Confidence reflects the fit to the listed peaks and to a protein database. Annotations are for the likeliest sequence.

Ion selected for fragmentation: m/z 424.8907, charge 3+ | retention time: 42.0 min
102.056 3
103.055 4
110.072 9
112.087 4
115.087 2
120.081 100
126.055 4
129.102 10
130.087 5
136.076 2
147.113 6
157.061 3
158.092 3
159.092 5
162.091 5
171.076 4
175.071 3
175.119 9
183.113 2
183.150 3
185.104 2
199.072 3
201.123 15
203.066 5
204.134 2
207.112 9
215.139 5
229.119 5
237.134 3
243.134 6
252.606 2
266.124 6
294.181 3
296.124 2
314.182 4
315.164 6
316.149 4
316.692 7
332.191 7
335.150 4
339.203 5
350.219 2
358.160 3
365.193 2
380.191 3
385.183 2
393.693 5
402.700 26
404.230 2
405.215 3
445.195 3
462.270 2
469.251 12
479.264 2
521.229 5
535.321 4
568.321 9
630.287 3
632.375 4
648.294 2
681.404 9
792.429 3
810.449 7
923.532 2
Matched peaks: 102.056 Imm-E; 110.072 Imm-H; 120.081 Imm-F; 129.102 y1-H2O; 130.087 y1-NH3; 147.113 y1; 175.071 internal-SD-CO; 201.123 internal-DL-CO; 203.066 internal-SD; 204.134 y2; 207.112 a2; 215.139 internal-LE-CO; 229.119 internal-DL; 237.134 internal-VH; 243.134 internal-LE; 266.124 internal-HQ; 314.182 y3-H2O; 315.164 y3-NH3; 316.149 internal-SDL; 332.191 y3; 350.219 internal-IVH; 358.160 internal-DLE; 365.193 internal-VHQ; 445.195 internal-SDLE; 462.270 y8^2; 469.251 y4; 479.264 internal-EIVH; 568.321 y5; 681.404 y6; 792.429 y7-H2O; 810.449 y7; 923.532 y8
Top hit: FSDLEIVHQGK
Match confidence: confident, 99%
Modified residues: none
Molecular formula: C57H89N15O18
Calculated monoisotopic mass: 1271.6510 Da
Mass error: -0.6 ppm
Intensity explained: 66%
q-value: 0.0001
From protein: C1q domain-containing protein (DPMN_135778, A0A9D4G4K0)
Measured neutral mass: 1271.650 Da

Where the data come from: The biological material was derived from Dreissena polymorpha. Protein cleavage by trypsin. Source instrument: Q Exactive HF.